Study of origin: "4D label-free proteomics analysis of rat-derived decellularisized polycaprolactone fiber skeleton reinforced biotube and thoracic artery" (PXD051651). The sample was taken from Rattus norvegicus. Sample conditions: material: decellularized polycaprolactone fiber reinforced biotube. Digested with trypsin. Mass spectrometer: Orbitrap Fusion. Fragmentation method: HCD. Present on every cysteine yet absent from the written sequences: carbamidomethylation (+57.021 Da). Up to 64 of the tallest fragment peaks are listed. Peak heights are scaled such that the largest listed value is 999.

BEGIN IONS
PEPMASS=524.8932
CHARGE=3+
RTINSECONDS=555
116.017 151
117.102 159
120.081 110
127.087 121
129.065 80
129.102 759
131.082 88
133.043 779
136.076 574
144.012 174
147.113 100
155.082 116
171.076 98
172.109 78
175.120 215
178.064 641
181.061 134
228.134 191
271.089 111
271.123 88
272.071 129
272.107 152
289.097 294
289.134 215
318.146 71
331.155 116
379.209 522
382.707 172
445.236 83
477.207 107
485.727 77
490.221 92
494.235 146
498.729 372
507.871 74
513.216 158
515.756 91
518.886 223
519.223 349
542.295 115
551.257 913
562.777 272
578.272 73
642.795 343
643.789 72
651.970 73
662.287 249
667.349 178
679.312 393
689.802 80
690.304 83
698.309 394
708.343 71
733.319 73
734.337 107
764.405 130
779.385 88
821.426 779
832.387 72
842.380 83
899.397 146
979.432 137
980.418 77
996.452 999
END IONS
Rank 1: CQCKPGYQGDGFR
Probability correct: 99%
Modified residues: only the fixed ones; Elemental formula: C65H97N21O21S2; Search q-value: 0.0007; Protein: Nidogen 1 (Nid1, F1LM84); Location: 825-837; Measured neutral mass: 1571.658 Da; Order taken from the database: C1-Q2, G11-F12
Annotation: {"120.081": "imm F", "127.087": "internal PG-CO", "133.043": "a1", "136.076": "imm Y", "155.082": "internal PG", "175.120": "y1", "271.089": "b2-H2O", "272.071": "b2-NH3", "289.097": "b2", "289.134": "internal CK", "318.146": "internal PGY", "331.155": "y6-H2O(2+)", "379.209": "y3", "477.207": "y4-NH3", "490.221": "y9-NH3(2+)", "494.235": "y4", "498.729": "y9(2+)", "518.886": "p-H2O(3+)", "519.223": "p-NH3(3+)", "551.257": "y5", "562.777": "y10(2+)", "642.795": "y11(2+)", "662.287": "y6-NH3", "679.312": "y6", "698.309": "y12-NH3(2+)", "842.380": "y7", "899.397": "y8", "979.432": "y9-NH3", "996.452": "y9"}